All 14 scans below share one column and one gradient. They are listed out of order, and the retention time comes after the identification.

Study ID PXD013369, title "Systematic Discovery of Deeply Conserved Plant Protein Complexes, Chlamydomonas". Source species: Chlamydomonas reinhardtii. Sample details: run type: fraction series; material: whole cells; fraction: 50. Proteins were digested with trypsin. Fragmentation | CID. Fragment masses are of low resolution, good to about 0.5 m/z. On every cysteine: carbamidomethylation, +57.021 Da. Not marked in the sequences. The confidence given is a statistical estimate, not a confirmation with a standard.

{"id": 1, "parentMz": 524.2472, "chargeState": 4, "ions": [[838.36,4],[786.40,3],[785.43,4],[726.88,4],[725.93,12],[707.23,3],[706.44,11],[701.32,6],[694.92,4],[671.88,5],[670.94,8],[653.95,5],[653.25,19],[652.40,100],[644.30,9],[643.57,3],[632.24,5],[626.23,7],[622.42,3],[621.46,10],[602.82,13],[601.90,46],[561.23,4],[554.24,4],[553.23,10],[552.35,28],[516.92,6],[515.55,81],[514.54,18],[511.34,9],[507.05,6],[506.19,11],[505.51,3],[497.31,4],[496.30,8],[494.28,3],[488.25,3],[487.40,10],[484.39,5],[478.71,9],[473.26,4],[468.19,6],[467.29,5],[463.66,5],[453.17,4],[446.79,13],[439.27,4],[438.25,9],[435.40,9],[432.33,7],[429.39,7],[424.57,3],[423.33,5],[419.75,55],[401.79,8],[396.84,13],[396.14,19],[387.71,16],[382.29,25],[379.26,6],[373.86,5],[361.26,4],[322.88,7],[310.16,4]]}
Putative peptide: MRQNNFTVASMHGDMVQK [0.99]
Fragment ions:
  652.40 y12(2+)
  601.90 y11(2+)
  552.35 y10(2+)
  446.79 b7(2+)
  725.93 y13(2+)
  644.30 b5
  435.40 y12(3+)
  496.30 b8(2+)
Recorded at 29.0 min

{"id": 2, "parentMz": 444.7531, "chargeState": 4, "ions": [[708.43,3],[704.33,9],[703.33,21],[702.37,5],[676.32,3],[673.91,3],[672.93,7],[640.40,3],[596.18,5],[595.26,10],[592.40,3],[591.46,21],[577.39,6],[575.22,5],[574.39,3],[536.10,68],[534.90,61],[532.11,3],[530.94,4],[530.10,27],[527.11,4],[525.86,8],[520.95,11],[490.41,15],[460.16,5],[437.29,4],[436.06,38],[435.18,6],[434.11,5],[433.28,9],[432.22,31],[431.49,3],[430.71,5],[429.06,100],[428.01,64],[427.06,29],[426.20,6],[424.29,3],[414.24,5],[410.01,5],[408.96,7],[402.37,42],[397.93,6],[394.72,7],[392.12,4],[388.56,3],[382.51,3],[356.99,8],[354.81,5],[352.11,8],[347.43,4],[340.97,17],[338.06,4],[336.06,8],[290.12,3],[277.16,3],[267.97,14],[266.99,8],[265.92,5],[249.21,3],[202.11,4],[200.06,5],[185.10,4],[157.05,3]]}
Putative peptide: GLHTGIRPVHIYPTSK [0.99]
Fragment ions:
  536.10 y14(3+)
  534.90 b10(2+)
  432.22 y4
  591.46 b11(2+)
  490.41 y13(3+)
  595.26 y5
  433.28 y4 13C
  596.18 y5 13C
  708.43 y6
Recorded at 22.1 min

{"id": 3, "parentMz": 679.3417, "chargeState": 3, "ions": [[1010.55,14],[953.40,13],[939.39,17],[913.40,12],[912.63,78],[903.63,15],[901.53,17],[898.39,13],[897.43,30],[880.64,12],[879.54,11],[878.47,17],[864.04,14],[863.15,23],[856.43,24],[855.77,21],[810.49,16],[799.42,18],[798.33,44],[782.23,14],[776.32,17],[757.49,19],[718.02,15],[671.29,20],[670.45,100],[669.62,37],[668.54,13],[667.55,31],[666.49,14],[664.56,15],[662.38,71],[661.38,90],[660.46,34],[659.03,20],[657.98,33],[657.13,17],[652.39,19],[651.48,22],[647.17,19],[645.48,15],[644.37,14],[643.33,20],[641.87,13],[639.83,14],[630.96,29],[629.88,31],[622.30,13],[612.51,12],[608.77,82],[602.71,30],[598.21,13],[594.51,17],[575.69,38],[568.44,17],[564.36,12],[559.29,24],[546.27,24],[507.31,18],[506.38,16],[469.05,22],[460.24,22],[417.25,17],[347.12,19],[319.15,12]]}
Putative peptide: LVLM(ox)ENGKPVYTEEGNAR [0.99]
Fragment ions:
  608.77 y16(3+)
  912.63 y16(2+)
  546.27 y5
  939.39 y8
  417.25 y4
  568.44 y10(2+)
  901.53 b8
  776.32 y7
  810.49 b14(2+)
  718.02 y13(2+)
Recorded at 30.2 min

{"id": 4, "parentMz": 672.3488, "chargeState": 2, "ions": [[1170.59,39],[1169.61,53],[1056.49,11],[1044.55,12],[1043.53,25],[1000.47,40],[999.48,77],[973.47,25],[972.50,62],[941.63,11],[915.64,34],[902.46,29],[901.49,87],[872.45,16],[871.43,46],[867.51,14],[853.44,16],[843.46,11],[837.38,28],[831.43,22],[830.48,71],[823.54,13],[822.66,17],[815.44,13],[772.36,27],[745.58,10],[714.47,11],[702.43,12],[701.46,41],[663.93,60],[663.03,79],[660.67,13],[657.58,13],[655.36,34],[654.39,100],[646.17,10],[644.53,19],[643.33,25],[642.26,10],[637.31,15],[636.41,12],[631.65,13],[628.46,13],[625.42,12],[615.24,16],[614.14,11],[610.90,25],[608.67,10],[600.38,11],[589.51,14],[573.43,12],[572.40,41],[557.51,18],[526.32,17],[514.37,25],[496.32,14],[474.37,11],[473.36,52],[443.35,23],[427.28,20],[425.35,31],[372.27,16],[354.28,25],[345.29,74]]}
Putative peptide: ASAAAAAEEVQGLR [0.99]
Fragment ions:
  901.49 y8
  663.03 p-H2O(2+)
  999.48 b11
  345.29 y3
  830.48 y7
  972.50 y9
  1169.61 b13
  473.36 y4
  871.43 b10
  701.46 y6
  572.40 y5
  1000.47 b11 13C
  1170.59 b13 13C
  902.46 y8 13C
  772.36 b9
  354.28 b5-H2O
  643.33 b8
  514.37 b7
  973.47 y9 13C
  1043.53 y10
  443.35 b6
  831.43 y7 13C
  372.27 b5
  872.45 b10 13C
  853.44 b10-H2O
  496.32 b7-H2O
  702.43 y6 13C
  625.42 b8-H2O
  1044.55 y10 13C
  573.43 y5 13C
  1056.49 b12
  474.37 y4 13C
  843.46 a10
Recorded at 35.0 min

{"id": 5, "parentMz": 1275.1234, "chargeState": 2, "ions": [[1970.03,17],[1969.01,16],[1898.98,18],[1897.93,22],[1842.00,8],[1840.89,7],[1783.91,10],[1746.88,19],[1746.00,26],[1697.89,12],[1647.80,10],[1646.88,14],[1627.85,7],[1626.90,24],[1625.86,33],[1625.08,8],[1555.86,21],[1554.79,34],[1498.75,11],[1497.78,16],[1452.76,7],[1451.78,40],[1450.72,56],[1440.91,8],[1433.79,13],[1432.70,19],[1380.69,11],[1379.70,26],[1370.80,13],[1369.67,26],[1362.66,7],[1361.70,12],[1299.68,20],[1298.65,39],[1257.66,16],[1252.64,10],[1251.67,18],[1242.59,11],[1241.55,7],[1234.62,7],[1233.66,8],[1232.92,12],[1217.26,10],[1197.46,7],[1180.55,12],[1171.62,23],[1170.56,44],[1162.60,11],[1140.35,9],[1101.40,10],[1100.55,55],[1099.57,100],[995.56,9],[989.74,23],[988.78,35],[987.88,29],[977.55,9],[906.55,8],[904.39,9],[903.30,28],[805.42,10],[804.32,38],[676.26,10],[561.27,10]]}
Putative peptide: VGGGPAAAAGGSAAGGAAGAAPVVGADEGAER [0.99]
Fragment ions:
  1099.57 y11
  1450.72 b21
  1100.55 y11 13C
  1170.56 y12
  1451.78 b21 13C
  1298.65 y14
  804.32 y8
  1554.79 y18
  1625.86 y19
  903.30 y9
  1379.70 b20
  1369.67 y15
  1746.00 b24
  1626.90 y19 13C
  1171.62 y12 13C
  1897.93 y23
  1555.86 y18 13C
  1299.68 y14 13C
  1432.70 b21-H2O
  1746.88 b24 13C
  1251.67 b18
  1898.98 y23 13C
  1970.03 y24 13C
  1497.78 y17
  1969.01 y24
  1646.88 b23
  1370.80 y15 13C
  1433.79 b21-H2O 13C
  1180.55 b17
  1361.70 b20-H2O
  1380.69 b20 13C
  1498.75 y17 13C
  1162.60 b17-H2O
  1252.64 b18 13C
  676.26 y6
  561.27 y5
  805.42 y8 13C
  1783.91 y21
  1647.80 b23 13C
  904.39 y9 13C
  995.56 b14
  977.55 b14-H2O
  1140.35 y28(2+)
  1842.00 y22 13C
  1233.66 b18-H2O
  906.55 b13-H2O
  1440.91 y16
  1241.55 y13
  1197.46 y30(2+)
  1840.89 y22
Recorded at 35.1 min

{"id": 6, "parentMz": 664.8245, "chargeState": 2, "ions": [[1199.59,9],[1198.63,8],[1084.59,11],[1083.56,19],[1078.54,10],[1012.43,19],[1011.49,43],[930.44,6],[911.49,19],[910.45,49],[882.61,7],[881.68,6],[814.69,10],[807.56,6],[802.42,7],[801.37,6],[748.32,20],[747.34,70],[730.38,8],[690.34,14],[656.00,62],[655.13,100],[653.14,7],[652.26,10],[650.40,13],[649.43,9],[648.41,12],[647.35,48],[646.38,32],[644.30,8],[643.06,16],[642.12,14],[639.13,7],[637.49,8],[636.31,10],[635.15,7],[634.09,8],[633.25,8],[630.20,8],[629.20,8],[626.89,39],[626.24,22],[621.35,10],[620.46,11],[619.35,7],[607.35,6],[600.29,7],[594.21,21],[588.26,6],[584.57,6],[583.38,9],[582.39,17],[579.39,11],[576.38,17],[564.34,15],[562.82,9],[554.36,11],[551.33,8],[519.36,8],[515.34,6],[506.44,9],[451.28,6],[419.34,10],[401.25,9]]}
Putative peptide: FGITYGNGCLAR [0.99]
Fragment ions:
  747.34 y7
  910.45 y8
  1011.49 y9
  748.32 y7 13C
  1012.43 y9 13C
  1083.56 b10
  911.49 y8 13C
  576.38 y5
  582.39 b5
  564.34 b5-H2O
  690.34 y6
  1084.59 b10 13C
  554.36 a5
  419.34 b4
  562.82 y10(2+)
  401.25 b4-H2O
  506.44 y9(2+)
  519.36 y4
  730.38 y7-NH3
Recorded at 40.6 min

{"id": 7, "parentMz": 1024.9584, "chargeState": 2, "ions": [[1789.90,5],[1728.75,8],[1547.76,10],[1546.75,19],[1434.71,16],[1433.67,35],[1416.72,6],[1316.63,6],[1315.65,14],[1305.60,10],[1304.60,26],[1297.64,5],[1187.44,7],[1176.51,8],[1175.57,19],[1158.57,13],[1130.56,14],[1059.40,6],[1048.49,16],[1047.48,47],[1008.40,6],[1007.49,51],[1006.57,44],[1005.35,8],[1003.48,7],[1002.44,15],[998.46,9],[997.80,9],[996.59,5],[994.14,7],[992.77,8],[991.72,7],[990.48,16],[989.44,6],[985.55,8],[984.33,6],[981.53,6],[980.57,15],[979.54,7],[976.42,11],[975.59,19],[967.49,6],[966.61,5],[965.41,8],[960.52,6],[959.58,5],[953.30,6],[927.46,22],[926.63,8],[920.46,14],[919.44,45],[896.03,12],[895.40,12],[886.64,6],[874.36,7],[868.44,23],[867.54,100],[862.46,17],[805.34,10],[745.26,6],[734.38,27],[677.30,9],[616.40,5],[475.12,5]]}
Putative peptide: MQGWIEEQGAGGAGGGGGQSSK [0.99]
Fragment ions:
  1047.48 y14
  919.44 y12
  1433.67 y17
  734.38 y9
  1304.60 y16
  1175.57 y15
  1546.75 y18
  862.46 y11
  990.48 y13
  1048.49 y14 13C
  1434.71 y17 13C
  1002.44 b8
  1130.56 b10
  920.46 y12 13C
  1315.65 b13
  1158.57 y15-NH3
  895.40 y20(2+)
  805.34 y10
  1547.76 y18 13C
  1305.60 y16 13C
  677.30 y8
  985.55 b8-NH3
  1728.75 b19
  1176.51 y15 13C
  1003.48 b8 13C
  874.36 b7
  1187.44 b11
  1316.63 b13 13C
  1059.40 b9
  984.33 b8-H2O
  1416.72 y17-NH3
  745.26 b6
  1789.90 y20
  959.58 y21(2+)
  475.12 a4
  1297.64 b13-H2O
  616.40 b5
Recorded at 33.3 min

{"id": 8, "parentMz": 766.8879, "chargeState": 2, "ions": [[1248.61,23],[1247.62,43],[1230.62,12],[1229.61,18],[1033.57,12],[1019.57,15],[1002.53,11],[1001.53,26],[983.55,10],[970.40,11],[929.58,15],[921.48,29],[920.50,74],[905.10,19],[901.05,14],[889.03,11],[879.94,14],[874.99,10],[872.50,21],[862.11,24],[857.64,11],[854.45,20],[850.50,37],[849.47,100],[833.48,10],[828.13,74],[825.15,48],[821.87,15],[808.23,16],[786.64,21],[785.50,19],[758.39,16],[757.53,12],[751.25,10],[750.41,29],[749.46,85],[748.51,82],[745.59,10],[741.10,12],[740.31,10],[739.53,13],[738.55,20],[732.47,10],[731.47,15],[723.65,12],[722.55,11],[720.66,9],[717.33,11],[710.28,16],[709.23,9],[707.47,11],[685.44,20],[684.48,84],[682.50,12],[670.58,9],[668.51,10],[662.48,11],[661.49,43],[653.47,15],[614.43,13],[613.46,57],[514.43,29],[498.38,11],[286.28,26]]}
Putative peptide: AEVEALATSFPMPGL [0.99]
Fragment ions:
  849.47 y8
  684.48 b7
  748.51 y7
  920.50 y9
  613.46 b6
  661.49 y6
  1247.62 b12
  850.50 y8 13C
  514.43 y5
  921.48 y9 13C
  286.28 y3
  1001.53 b10-H2O
  1248.61 b12 13C
  872.50 b9
  854.45 b9-H2O
  685.44 b7 13C
  785.50 b8
  1229.61 b12-H2O
  1019.57 b10
  614.43 b6 13C
  1230.62 b12-H2O 13C
  1033.57 y10
  1002.53 b10-H2O 13C
  662.48 y6 13C
Recorded at 60.3 min

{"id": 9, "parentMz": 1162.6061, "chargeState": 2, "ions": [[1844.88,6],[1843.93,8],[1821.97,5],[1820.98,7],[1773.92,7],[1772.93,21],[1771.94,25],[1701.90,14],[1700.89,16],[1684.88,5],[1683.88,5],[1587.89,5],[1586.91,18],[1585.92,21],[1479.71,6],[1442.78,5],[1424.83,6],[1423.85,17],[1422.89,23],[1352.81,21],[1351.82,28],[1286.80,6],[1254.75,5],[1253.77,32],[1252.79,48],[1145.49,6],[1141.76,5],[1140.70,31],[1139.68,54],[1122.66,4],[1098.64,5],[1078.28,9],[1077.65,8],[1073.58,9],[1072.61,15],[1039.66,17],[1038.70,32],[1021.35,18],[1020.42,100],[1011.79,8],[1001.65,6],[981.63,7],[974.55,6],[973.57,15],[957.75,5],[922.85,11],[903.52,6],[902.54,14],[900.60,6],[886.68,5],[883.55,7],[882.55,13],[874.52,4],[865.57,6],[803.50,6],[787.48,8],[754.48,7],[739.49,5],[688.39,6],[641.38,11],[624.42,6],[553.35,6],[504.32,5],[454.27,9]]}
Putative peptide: AVDPAVADYAVITGVQIHNWGK [0.99]
Fragment ions:
  1020.42 y19(2+)
  1139.68 y10
  1252.79 y11
  1038.70 y9
  1253.77 y11 13C
  1140.70 y10 13C
  1351.82 y12
  1771.94 y16
  1422.89 y13
  1352.81 y12 13C
  1585.92 y14
  1772.93 y16 13C
  1586.91 y14 13C
  1039.66 y9 13C
  1423.85 y13 13C
  1700.89 y15
  1072.61 b11
  973.57 b10
  902.54 b9
  1701.90 y15 13C
  882.55 y7
  641.38 y5
  1073.58 b11 13C
  454.27 b5
  1077.65 y20(2+)
  754.48 y6
  981.63 y8
  883.55 y7 13C
  1820.98 b18
  974.55 b10 13C
  553.35 b6
  1286.80 b13
  865.57 y7-NH3
  903.52 b9 13C
  1442.78 b15
  739.49 b8
  1821.97 b18 13C
  886.68 y16(2+)
  504.32 y4
  1122.66 y10-NH3
  874.52 a9
Recorded at 52.5 min

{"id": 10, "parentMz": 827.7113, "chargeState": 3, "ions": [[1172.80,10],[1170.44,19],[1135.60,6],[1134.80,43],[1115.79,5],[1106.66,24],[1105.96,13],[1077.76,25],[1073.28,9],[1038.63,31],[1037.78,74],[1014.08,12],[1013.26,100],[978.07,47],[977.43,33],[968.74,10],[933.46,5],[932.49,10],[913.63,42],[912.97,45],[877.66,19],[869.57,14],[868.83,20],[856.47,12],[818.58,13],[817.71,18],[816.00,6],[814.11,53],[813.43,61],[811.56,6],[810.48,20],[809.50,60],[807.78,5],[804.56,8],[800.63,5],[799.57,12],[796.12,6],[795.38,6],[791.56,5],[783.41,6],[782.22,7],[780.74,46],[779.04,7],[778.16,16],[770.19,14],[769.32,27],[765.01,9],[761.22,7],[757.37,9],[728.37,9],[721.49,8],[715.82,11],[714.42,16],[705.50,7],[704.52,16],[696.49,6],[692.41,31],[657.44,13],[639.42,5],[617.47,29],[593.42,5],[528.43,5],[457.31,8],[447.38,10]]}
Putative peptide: AAAGGEAEAQPSMLQHWDEQGAAR [0.99]
Fragment ions:
  1013.26 y18(2+)
  813.43 y14(2+)
  780.74 y22(3+)
  912.97 y16(2+)
  1134.80 y21(2+)
  977.43 y17(2+)
  1077.76 y19(2+)
  877.66 y15(2+)
  1170.44 y22(2+)
  1105.96 y20(2+)
  657.44 b8
  856.47 b10
  932.49 y8
  765.01 y13(2+)
  728.37 b9 or y7-H2O
  457.31 b6
  721.49 y12(2+)
  639.42 b8-H2O
  933.46 y8 13C
  528.43 b7
Recorded at 39.7 min

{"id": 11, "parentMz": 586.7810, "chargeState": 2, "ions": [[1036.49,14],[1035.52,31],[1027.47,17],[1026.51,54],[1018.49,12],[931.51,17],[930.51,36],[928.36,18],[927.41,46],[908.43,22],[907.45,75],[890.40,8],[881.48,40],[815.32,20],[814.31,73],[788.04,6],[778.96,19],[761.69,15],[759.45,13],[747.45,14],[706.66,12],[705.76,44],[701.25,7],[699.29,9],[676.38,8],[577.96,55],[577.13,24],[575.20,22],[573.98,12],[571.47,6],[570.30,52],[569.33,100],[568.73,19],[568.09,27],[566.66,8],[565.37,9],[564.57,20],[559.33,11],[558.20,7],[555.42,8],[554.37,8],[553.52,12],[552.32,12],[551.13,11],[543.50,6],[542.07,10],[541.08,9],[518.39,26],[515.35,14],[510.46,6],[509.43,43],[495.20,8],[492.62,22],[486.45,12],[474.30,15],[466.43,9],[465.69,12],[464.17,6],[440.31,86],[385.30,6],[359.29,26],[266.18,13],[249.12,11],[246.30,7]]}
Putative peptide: HQCCIDLVK [0.99]
Fragment ions:
  907.45 y7
  814.31 b6
  577.96 p-H2O(2+)
  1026.51 b8
  927.41 b7
  1035.52 y8
  518.39 y8(2+)
  359.29 y3
  908.43 y7 13C
  815.32 b6 13C
  928.36 b7 13C
  1027.47 b8 13C
  474.30 y4
  747.45 y6
  1036.49 y8 13C
  266.18 b2
  1018.49 y8-NH3
  249.12 b2-NH3
  699.29 b5
  890.40 y7-NH3
  246.30 y2
  558.20 a4
  464.17 b7(2+)
Recorded at 20.3 min

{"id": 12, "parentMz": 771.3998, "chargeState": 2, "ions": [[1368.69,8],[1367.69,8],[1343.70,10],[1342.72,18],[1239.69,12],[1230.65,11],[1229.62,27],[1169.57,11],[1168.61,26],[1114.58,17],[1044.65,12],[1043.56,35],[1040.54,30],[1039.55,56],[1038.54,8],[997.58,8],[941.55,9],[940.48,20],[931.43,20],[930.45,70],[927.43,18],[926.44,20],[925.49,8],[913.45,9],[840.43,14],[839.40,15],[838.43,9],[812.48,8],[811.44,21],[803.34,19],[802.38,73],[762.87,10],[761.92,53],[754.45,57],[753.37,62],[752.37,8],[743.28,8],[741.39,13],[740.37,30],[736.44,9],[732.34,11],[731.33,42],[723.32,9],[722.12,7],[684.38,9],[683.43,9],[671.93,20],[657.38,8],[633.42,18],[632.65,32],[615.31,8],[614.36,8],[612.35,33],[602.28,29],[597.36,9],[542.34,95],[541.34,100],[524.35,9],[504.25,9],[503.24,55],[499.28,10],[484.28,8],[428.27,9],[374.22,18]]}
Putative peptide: AQLDALQAEVEAQR [0.99]
Fragment ions:
  802.38 y7
  930.45 y8
  1039.55 b10
  503.24 y4
  761.92 p-H2O(2+)
  731.33 y6
  1043.56 y9
  612.35 b6
  740.37 b7
  1040.54 b10 13C
  602.28 y5
  1229.62 y11
  1168.61 b11
  811.44 b8
  931.43 y8 13C
  671.93 y12(2+)
  940.48 b9
  803.34 y7 13C
  1342.72 y12
  374.22 y3
  1114.58 y10
  741.39 b7 13C
  1044.65 y9 13C
  1239.69 b12
  1230.65 y11 13C
  732.34 y6 13C
  1169.57 b11 13C
  499.28 b5
  1343.70 y12 13C
  723.32 b7-NH3
  941.55 b9 13C
  504.25 y4 13C
  913.45 y8-NH3
  428.27 b4
  1367.69 b13
  812.48 b8 13C
  1368.69 b13 13C
Recorded at 44.6 min

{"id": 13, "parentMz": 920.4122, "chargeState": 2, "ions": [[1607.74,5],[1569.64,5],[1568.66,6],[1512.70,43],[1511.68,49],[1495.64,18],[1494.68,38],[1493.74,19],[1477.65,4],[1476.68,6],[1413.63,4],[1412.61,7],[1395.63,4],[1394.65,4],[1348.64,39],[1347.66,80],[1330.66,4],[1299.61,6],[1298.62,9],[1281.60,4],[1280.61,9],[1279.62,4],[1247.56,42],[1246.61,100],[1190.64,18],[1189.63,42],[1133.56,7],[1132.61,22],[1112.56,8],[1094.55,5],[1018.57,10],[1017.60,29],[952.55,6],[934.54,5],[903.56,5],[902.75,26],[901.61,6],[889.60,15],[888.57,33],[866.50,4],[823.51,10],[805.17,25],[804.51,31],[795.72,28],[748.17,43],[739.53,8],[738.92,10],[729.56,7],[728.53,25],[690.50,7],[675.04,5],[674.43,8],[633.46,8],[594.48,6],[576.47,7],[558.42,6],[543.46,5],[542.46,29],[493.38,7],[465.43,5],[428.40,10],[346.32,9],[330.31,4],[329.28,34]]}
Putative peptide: TMLFTGGDECWNVGPR [0.99]
Fragment ions:
  1246.61 y11
  1347.66 y12
  1511.68 b13
  748.17 y13(2+)
  1512.70 b13 13C
  1247.56 y11 13C
  1189.63 y10
  1348.64 y12 13C
  1494.68 y13
  329.28 y3
  888.57 y7
  804.51 y14(2+)
  1017.60 y8
  542.46 y5
  795.72 y14-H2O(2+)
  728.53 y6
  1132.61 y9
  1493.74 b13-H2O
  1190.64 y10 13C
  1495.64 y13 13C
  889.60 y7 13C
  428.40 y4
  823.51 b8
  738.92 y13-H2O(2+)
  1018.57 y8 13C
  1280.61 b11-H2O
  1298.62 b11
  346.32 b3
  1112.56 b10
  674.43 y12(2+)
  633.46 b6-H2O
  576.47 b5-H2O
  1133.56 y9 13C
  690.50 b7-H2O
  729.56 y6 13C
  1412.61 b12
  493.38 b4
  1476.68 y13-H2O
  1568.66 b14
  1299.61 b11 13C
  594.48 b5
  952.55 b9
  1569.64 b14 13C
  934.54 b9-H2O
  543.46 y5 13C
  1094.55 b10-H2O
  465.43 a4
  1607.74 y14
  1413.63 b12 13C
  1281.60 b11-H2O 13C
  1395.63 b12-NH3
  1330.66 y12-NH3
  1394.65 b12-H2O
Recorded at 51.1 min

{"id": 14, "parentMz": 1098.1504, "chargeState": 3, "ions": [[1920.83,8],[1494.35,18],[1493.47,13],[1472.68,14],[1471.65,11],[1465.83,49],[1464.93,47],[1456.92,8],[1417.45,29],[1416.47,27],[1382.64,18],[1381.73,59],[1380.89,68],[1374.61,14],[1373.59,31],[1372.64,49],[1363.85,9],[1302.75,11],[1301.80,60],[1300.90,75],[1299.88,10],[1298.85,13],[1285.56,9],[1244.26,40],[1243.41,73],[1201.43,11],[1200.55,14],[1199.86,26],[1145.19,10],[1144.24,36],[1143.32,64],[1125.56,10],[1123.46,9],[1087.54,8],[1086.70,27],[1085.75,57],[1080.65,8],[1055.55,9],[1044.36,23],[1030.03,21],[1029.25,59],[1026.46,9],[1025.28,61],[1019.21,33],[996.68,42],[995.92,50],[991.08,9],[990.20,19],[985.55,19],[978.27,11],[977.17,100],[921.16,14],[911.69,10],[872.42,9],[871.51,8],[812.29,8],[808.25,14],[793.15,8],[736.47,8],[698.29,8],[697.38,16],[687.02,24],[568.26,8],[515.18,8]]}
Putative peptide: YGSGPACDSLDLSEQQLVSCANKDEGYGGSK [0.99]
Fragment ions:
  1300.90 y24(2+)
  1243.41 y23(2+)
  1380.89 y25(2+)
  1143.32 y21(2+)
  1025.28 y29(3+)
  1029.25 y19(2+)
  1085.75 y20(2+)
  995.92 y28(3+) or b19-H2O(2+)
  1372.64 y13
  1464.93 y27(2+)
  1373.59 y13 13C
  1416.47 y26(2+)
  1199.86 y22(2+)
  687.02 y13(2+)
  985.55 y18(2+)
  697.38 y7
  808.25 b8
  921.16 y17(2+)
  1493.47 y28(2+)
  1298.85 b24(2+)
  1471.65 y14
  911.69 b17(2+)
  1125.56 y11
  1123.46 b11
  1285.56 y12
  736.47 y14(2+)
  515.18 b6-H2O
  568.26 y6
  793.15 y15(2+)
  698.29 y7 13C
  1920.83 b18
  812.29 y8
Recorded at 47.6 min